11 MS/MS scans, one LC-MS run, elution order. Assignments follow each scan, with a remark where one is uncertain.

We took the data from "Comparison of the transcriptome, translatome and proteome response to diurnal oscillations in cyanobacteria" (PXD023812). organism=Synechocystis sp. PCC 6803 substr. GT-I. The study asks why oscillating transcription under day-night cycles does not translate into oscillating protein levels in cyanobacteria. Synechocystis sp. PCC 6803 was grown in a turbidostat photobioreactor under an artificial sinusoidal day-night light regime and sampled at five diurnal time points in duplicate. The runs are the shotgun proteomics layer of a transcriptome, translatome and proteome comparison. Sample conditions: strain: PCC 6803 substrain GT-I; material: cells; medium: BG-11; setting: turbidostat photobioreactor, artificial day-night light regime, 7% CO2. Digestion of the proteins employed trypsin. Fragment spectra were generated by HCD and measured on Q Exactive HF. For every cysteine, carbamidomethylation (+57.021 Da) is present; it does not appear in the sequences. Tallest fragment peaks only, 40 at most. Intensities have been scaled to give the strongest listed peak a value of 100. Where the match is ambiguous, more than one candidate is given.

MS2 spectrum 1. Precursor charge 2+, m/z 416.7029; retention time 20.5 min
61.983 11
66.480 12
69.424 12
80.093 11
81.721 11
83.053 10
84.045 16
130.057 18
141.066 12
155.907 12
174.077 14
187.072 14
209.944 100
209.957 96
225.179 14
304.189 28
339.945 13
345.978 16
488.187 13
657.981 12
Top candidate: ADTPLCR (0.60)
Precursor neutral mass: 831.391 Da
What each peak is:
* 187.072 = b2

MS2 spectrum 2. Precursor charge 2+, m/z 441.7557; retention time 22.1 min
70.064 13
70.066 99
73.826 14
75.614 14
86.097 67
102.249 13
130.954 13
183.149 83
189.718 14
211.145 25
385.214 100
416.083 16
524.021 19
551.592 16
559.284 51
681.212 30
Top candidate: IPLSGGNPK (0.90)
Modifications: none
Elemental formula: C39H67N11O12
Intensity explained: 72%
Protein's organism: Synechocystis sp.
Precursor neutral mass: 881.497 Da
What each peak is:
* 385.214 = y8++
* 70.066 = immonium P
* 183.149 = a2
* 86.097 = immonium L/I
* 559.284 = y6
* 211.145 = b2

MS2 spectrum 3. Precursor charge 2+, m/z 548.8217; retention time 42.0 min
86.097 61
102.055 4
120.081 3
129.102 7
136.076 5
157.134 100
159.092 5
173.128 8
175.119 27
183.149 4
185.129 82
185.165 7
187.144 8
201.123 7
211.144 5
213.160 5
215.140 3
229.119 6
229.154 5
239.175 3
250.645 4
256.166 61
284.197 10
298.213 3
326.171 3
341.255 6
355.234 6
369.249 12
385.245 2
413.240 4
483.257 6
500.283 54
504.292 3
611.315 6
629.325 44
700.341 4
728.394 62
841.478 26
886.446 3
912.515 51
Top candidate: AIALVEPIDR (0.99)
Modifications: none
Elemental formula: C49H85N13O15
Intensity explained: 90%
Protein's organism: Synechocystis sp.
Precursor neutral mass: 1095.629 Da
What each peak is:
* 157.134 = a2
* 185.129 = b2
* 728.394 = y6
* 86.097 = immonium L/I
* 256.166 = b3
* 500.283 = y4
* 912.515 = y8
* 629.325 = y5
* 175.119 = y1
* 841.478 = y7
* 369.249 = b4
* 284.197 = internal-ALV
* 185.165 = internal-LV-CO
* 201.123 = internal-VE-CO
* 611.315 = y5-H2O
* 341.255 = a4
* 483.257 = y4-NH3
* 229.119 = internal-VE
* 213.160 = internal-LV
* 211.144 = internal-PI
* 183.149 = internal-PI-CO
* 413.240 = internal-ALVE
* 102.055 = immonium E
* 326.171 = internal-VEP
* 298.213 = internal-IAL

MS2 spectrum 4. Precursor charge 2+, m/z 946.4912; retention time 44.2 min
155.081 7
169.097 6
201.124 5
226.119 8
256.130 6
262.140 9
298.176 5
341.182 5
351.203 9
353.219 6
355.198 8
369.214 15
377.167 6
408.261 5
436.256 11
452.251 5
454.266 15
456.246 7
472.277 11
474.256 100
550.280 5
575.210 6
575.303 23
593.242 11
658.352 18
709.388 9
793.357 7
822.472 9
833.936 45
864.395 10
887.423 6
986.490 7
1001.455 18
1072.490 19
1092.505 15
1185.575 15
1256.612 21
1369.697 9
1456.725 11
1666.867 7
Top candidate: GPAPLSLALAHATVTDDDK (0.99)
Modifications: none
Elemental formula: C82H134N22O29
Intensity explained: 48%
Protein's organism: Synechocystis sp.
Precursor neutral mass: 1890.968 Da
What each peak is:
* 833.936 = y16++
* 1256.612 = y12
* 1072.490 = y10
* 1001.455 = y9
* 1185.575 = y11
* 369.214 = internal-APLS
* 593.242 = y5
* 436.256 = b5
* 1456.725 = y14
* 864.395 = y8
* 262.140 = y2
* 1369.697 = y13
* 226.119 = b3
* 1666.867 = y16
* 793.357 = y7
* 155.081 = b2
* 377.167 = y3
* 169.097 = internal-PA
* 201.124 = internal-LS
* 408.261 = a5
* 298.176 = internal-PLS

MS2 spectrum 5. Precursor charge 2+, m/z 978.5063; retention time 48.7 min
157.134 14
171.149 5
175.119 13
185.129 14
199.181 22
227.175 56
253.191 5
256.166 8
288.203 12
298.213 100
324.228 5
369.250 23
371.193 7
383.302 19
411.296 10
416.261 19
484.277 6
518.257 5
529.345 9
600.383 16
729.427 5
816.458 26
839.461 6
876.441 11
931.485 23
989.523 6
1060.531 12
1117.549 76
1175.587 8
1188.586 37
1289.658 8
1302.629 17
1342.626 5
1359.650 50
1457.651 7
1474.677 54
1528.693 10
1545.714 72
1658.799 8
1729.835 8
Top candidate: LLAIADGNAGEDSEALQLR (0.99)
Modifications: none
Elemental formula: C82H138N24O31
Intensity explained: 93%
Protein's organism: Synechocystis sp.
Precursor neutral mass: 1954.998 Da
What each peak is:
* 298.213 = b3
* 1117.549 = y10
* 1545.714 = y15
* 227.175 = b2
* 1474.677 = y14
* 1359.650 = y13
* 1188.586 = y11
* 816.458 = y7
* 931.485 = y8
* 369.250 = internal-LAIA
* 199.181 = a2
* 416.261 = y3
* 383.302 = a4
* 1302.629 = y12
* 600.383 = y5
* 185.129 = internal-LA
* 157.134 = internal-LA-CO
* 175.119 = y1
* 288.203 = y2
* 1060.531 = y9
* 411.296 = b4
* 1528.693 = y15-NH3
* 529.345 = y4
* 1658.799 = y16
* 1729.835 = y17
* 256.166 = internal-AIA
* 371.193 = internal-AIAD
* 1457.651 = y14-NH3
* 839.461 = b9
* 1342.626 = y13-NH3
* 729.427 = y6
Likely also present: VVSQADARGEYLSGSQLDALSATVAEGNK/3 at m/z 979.49, with y5 518.257, y9 876.441, y10 989.523, y12 1175.587

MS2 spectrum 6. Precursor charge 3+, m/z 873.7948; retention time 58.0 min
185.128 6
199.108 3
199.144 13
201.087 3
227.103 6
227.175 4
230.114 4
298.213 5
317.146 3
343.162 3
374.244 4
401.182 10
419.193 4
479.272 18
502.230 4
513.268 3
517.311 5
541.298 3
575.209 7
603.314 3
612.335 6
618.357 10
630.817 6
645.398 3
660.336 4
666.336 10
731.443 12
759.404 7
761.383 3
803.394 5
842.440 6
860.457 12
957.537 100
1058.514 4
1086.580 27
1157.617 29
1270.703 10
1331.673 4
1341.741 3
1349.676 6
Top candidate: VVVDQAFTPYGTALAEPELTTQLR (0.99)
Modifications: none
Elemental formula: C118H187N29O38
Intensity explained: 82%
Protein's organism: Synechocystis sp.
Precursor neutral mass: 2618.363 Da
What each peak is:
* 957.537 = y8
* 1157.617 = y10
* 1086.580 = y9
* 479.272 = y8++
* 199.144 = b2
* 731.443 = y6
* 860.457 = b8
* 1270.703 = y11
* 618.357 = y5
* 759.404 = b7
* 227.103 = internal-EP
* 842.440 = b8-H2O
* 1349.676 = b13
* 185.128 = internal-AL
* 612.335 = b6
* 298.213 = b3
* 517.311 = y4
* 1331.673 = b13-H2O
* 230.114 = internal-TQ
* 419.193 = internal-TPYG
* 199.108 = internal-TP
* 1341.741 = y12
* 541.298 = b5
* 603.314 = internal-PYGTAL
* 343.162 = internal-VDQ
* 201.087 = internal-AE

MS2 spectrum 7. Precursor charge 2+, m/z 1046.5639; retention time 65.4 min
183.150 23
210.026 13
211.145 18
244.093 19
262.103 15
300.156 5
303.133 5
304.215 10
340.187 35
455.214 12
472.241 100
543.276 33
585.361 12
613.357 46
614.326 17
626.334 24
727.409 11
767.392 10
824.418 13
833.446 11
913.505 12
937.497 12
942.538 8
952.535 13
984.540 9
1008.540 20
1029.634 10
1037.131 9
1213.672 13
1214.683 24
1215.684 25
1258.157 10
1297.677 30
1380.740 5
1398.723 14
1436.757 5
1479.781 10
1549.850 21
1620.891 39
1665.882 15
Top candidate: KEELIPEILDQAGIAPLEN (0.90)
Modifications: none
Elemental formula: C93H154N22O32
Intensity explained: 56%
Protein's organism: Synechocystis sp.
Precursor neutral mass: 2091.113 Da
What each peak is:
* 472.241 = y4
* 613.357 = b5
* 1620.891 = b15
* 340.187 = internal-IPE
* 543.276 = y5
* 183.150 = internal-IP-CO
* 1549.850 = b14
* 244.093 = y2-H2O
* 211.145 = internal-IP
* 262.103 = y2
* 952.535 = b8
* 585.361 = a5
* 455.214 = y4-NH3
* 1479.781 = y14
* 767.392 = y8-NH3
* 1436.757 = b13

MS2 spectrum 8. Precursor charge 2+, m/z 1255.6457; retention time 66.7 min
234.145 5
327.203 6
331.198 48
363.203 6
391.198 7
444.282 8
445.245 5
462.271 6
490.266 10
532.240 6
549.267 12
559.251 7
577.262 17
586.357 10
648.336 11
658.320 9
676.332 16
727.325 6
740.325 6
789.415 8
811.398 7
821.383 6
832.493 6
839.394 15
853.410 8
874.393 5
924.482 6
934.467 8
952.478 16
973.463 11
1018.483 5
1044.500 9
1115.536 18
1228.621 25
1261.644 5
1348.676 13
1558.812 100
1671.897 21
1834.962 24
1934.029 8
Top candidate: GEYGGLVYLPISAENDFVAAIPSK (0.90)
Modifications: none
Elemental formula: C116H176N26O36
Intensity explained: 75%
Protein's organism: Synechocystis sp.
Precursor neutral mass: 2509.277 Da
What each peak is:
* 1558.812 = y15
* 331.198 = y3
* 1834.962 = y17
* 1671.897 = y16
* 577.262 = b6
* 676.332 = b7
* 952.478 = b9
* 839.394 = b8
* 1348.676 = y13
* 549.267 = a6
* 648.336 = a7
* 586.357 = y6
* 658.320 = b7-H2O
* 444.282 = y4
* 1934.029 = y18
* 934.467 = b9-H2O
* 559.251 = b6-H2O
* 391.198 = internal-YGGL
* 811.398 = a8
* 821.383 = b8-H2O
* 924.482 = a9
* 832.493 = y8
* 327.203 = internal-GGLV
* 1261.644 = y12
* 234.145 = y2

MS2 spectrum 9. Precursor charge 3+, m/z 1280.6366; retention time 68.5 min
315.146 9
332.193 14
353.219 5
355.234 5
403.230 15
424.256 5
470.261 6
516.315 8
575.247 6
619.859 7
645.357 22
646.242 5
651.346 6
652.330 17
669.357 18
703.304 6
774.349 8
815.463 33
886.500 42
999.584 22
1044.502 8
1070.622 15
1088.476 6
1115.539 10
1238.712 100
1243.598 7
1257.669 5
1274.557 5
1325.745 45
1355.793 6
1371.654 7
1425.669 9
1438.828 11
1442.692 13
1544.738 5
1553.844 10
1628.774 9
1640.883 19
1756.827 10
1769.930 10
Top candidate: QLLDQAPDYAQQAWQWQESDLSPAAIAGIEIAGQK (0.99)
Modifications: none
Elemental formula: C171H259N45O56
Intensity explained: 93%
Protein's organism: Synechocystis sp.
Precursor neutral mass: 3838.888 Da
What each peak is:
* 1238.712 = y13
* 1325.745 = y14
* 886.500 = y9
* 815.463 = y8
* 645.357 = y6
* 999.584 = y10
* 1640.883 = y17
* 669.357 = b6
* 652.330 = b6-NH3
* 403.230 = y4
* 1070.622 = y11
* 332.193 = y3
* 1442.692 = b13
* 1438.828 = y15
* 1553.844 = y16
* 1756.827 = b15
* 1769.930 = y18
* 1115.539 = b10
* 1628.774 = b14
* 1425.669 = b13-NH3
* 315.146 = internal-WQ
* 516.315 = y5
* 1044.502 = b9
* 1243.598 = b11
* 1371.654 = b12
* 619.859 = y13++
* 575.247 = internal-PDYAQ
* 651.346 = b6-H2O
* 703.304 = internal-PDYAQQ
* 470.261 = b4
* 424.256 = internal-PAAIA
* 355.234 = b3
* 353.219 = internal-PAAI

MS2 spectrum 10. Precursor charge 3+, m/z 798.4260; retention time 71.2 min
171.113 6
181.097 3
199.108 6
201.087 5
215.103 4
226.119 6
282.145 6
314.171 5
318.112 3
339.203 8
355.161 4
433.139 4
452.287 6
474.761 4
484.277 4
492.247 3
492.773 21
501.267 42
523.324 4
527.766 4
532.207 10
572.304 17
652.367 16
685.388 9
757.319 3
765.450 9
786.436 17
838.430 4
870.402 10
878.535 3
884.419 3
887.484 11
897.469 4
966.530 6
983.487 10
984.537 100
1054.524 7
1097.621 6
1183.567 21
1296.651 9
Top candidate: VDMGEPQLLAELIPTTLAPAGEK (0.99)
Modifications: none
Elemental formula: C106H177N25O35S
Intensity explained: 90%
Protein's organism: Synechocystis sp.
Precursor neutral mass: 2392.256 Da
What each peak is:
* 984.537 = y10
* 501.267 = y5
* 492.773 = y10++
* 1183.567 = b11
* 572.304 = y6
* 786.436 = y8
* 652.367 = internal-PQLLAE
* 887.484 = y9
* 532.207 = b5
* 870.402 = b8
* 983.487 = b9
* 1296.651 = b12
* 685.388 = y7
* 339.203 = internal-PQL
* 1054.524 = b10
* 199.108 = internal-PT
* 452.287 = internal-PQLL
* 1097.621 = y11
* 966.530 = y10-H2O
* 171.113 = internal-PT-CO
* 226.119 = internal-PQ
* 201.087 = internal-AE
* 314.171 = internal-LAE
* 523.324 = internal-PQLLA
* 484.277 = internal-PTTLA
* 215.103 = b2
* 355.161 = internal-EPQ
* 433.139 = internal-DMGE
* 757.319 = b7
* 181.097 = internal-PT-H2O
* 318.112 = internal-MGE

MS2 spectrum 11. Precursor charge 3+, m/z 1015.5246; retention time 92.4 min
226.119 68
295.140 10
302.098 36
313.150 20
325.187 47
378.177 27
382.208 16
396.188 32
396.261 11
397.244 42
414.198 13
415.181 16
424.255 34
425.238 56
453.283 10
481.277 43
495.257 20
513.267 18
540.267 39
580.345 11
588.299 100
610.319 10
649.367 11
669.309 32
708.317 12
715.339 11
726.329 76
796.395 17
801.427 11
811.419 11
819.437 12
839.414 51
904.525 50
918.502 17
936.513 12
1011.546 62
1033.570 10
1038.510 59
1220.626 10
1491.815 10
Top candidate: (-17.03)-QSLIDEGIQASLWEPQVGVPLNVPQSTVG (0.90)
Modifications: cyclisation to pyroglutamate on the N-terminus
Elemental formula: C136H214N34O45
Intensity explained: 77%
Protein's organism: Synechocystis sp.
Precursor neutral mass: 3043.552 Da
What each peak is:
* 588.299 = y6
* 726.329 = b7
* 226.119 = internal-PQ
* 1011.546 = y10
* 1038.510 = b10
* 425.238 = b4
* 839.414 = b8
* 325.187 = internal-PQV
* 481.277 = internal-PQVGV
* 397.244 = a4
* 540.267 = b5
* 302.098 = internal-DEG
* 424.255 = internal-VPLN
* 669.309 = b6
* 313.150 = internal-PQS
* 513.267 = internal-PQSTV
* 415.181 = internal-IDEG
* 382.208 = internal-PQVG
* 414.198 = internal-PQST
* 708.317 = b7-H2O
* 649.367 = internal-PLNVPQ
* 811.419 = a8
* 1491.815 = y15
* 295.140 = internal-PQS-H2O
* 1220.626 = b12-H2O